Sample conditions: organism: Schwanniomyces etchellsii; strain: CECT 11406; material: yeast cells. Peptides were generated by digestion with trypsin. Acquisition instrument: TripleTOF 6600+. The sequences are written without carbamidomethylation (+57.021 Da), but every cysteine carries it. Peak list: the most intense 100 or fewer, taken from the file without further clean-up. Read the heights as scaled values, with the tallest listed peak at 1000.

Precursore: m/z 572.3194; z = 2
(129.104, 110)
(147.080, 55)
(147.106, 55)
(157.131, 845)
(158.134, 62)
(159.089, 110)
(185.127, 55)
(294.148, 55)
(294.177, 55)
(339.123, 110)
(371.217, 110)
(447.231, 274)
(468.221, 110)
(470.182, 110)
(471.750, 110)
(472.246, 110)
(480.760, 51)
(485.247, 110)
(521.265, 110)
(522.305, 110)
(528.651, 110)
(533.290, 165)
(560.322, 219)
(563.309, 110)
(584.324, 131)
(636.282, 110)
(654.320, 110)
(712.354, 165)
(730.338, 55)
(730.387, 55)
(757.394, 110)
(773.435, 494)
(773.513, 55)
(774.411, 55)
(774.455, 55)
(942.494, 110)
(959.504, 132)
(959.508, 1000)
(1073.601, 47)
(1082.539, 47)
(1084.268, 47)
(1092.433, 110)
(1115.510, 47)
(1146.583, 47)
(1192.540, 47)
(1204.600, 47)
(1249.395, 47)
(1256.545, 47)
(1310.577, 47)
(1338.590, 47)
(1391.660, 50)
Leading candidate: AIWNVINWK, 99%
Mods: none | Monoisotopic mass: 1142.6237 Da | Precursor error: +0.5 ppm | Explained intensity: 56% | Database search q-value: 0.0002 | Residues the ladder does not order: A1-I2, N7-K9
Peak identities: 157.131 (a2+), 158.134 (a2+ iso1), 159.089 (immonium W), 185.127 (b2+), 447.231 (y3+), 468.221 (b4-NH3+), 471.750 (y7-NH3++), 485.247 (b4+), 560.322 (y4+), 563.309 (precursor-H2O++), 584.324 (b5+), 773.435 (y6+), 942.494 (y7-NH3+), 959.508 (y7+)